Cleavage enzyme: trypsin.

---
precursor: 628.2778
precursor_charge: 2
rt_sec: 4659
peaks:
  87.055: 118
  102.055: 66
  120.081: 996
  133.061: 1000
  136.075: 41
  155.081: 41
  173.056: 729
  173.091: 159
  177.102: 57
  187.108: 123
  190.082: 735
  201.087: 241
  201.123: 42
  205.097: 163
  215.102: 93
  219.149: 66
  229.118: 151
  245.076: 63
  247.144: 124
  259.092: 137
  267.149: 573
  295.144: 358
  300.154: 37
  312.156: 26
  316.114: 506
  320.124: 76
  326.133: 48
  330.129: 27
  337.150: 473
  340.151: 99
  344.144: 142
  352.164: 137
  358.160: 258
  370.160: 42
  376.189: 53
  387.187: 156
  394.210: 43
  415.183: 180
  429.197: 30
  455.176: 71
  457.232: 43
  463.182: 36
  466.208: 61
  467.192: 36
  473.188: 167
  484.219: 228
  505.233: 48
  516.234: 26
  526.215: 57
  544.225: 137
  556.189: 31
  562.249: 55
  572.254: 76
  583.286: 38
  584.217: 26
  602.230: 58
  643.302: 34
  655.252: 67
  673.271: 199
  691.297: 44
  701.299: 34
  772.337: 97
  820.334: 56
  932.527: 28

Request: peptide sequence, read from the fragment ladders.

At charge 2+, a precursor m/z of 628.2778 gives a neutral mass of 1254.541 Da.

y ladder, read from the C-terminal end, beginning with water plus a proton (19.018):
y1 133.061: +114.043 = N
y2 190.082: +57.021 = G
y3 337.150: +147.068 = F
y4 484.219: +147.069 = F
y5 583.286: +99.067 = V
Interval from the last y ion to the full peptide (MH+): 672.26 = a gap, not read here

Take a proton (1.007) as the start and read the b series from the N-terminus:
b2 201.087: +200.080 = tentatively A + E, order unknown
b3 316.114: +115.027 = D
b4 415.183: +99.069 = V
b5 544.225: +129.042 = E
b6 673.271: +129.046 = E
b7 772.337: +99.066 = V

Sequence with mass gaps: [200.080]DVEEVFFGN.

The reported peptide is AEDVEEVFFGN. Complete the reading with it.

AE weighs 200.080, for the gap of 200.080.
The whole peptide comes to 1254.540 Da, against 1254.541 measured.

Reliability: firm
Annotated peaks: imm. N (87.055), imm. E (102.055), imm. F (120.081), y1 (133.061), y2-NH3 (173.056), a2 (173.091), internal FG-CO (177.102), internal DV-CO (187.108), y2 (190.082), b2 (201.087), internal VE-CO (201.123), internal FG (205.097), internal DV (215.102), internal VF-CO (219.149), internal VE (229.118), internal ED (245.076), internal VF (247.144), internal EE (259.092), internal FF-CO (267.149), internal FF (295.144), b3 (316.114), y3-NH3 (320.124), internal EDV-H2O (326.133), y3 (337.150), internal VEE-H2O (340.151), internal EDV (344.144), internal FFG (352.164), internal VEE (358.160), internal EVF (376.189), a4 (387.187), internal VFF (394.210), b4 (415.183), internal VEEV (457.232), y4-H2O (466.208), y4-NH3 (467.192), internal EDVE (473.188), y4 (484.219), internal EEVF (505.233), a5 (516.234), b5-H2O (526.215), b5 (544.225), y5 (583.286), b6-H2O (655.252), b6 (673.271), b7 (772.337)